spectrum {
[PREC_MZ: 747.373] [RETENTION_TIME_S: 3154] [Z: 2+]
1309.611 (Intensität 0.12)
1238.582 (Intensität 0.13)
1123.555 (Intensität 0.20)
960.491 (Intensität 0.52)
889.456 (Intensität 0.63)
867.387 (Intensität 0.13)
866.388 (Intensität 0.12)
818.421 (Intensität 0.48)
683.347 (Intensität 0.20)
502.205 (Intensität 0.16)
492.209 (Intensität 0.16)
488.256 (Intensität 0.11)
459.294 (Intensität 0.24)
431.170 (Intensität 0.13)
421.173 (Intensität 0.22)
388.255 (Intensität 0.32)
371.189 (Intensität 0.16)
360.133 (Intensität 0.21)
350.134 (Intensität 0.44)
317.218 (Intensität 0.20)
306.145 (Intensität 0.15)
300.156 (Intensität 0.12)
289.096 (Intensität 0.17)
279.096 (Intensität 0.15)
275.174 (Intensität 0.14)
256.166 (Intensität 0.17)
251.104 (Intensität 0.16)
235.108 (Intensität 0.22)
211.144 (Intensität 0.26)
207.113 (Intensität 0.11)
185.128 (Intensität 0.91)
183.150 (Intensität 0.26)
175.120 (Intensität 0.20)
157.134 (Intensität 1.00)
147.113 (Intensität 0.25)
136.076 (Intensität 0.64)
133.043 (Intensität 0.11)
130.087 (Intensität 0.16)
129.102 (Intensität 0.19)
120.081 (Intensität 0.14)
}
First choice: ALADYAAAC[+57.0215]QAAGIK
Assignment confidence: 99%
Alternative assignments: none close
PTMs: carbamidomethylation on C9
Formula: C64H104N18O21S
Calculated monoisotopic mass: 1492.7344 Da
Bonds covered: 10 of 14
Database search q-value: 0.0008
Source protein: Mucin-2 (Fcgbpl1, E9PVG8)
Measured neutral mass: 1492.731 Da
Termini: one end was not made by the enzyme
Residues whose order the peaks leave open: A1-L2, A8-Q10, G13-I14
Peak labels: {"129.102": "y1-H2O", "130.087": "y1-NH3", "133.043": "C(cam) immonium", "136.076": "Y immonium", "147.113": "y1", "157.134": "a2", "185.128": "b2", "207.113": "YA-CO internal", "235.108": "YA internal", "251.104": "DY-CO internal", "256.166": "b3", "279.096": "DY internal", "289.096": "C[+57.0215]Q internal", "300.156": "LAD internal", "306.145": "YAA internal", "317.218": "y3", "350.134": "ADY internal", "360.133": "AC[+57.0215]Q internal", "371.189": "b4", "388.255": "y4", "421.173": "ADYA internal", "431.170": "AAC[+57.0215]Q internal", "459.294": "y5", "818.421": "y8", "889.456": "y9", "960.491": "y10", "1123.555": "y11", "1238.582": "y12", "1309.611": "y13"}

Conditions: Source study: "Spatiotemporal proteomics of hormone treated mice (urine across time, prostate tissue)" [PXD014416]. Biological source: Mus musculus. Experimental condition: material: prostate; treatment: untreated; time: 8 weeks. Digestion protease: trypsin. Instrument: Q Exactive; fragmentation: HCD.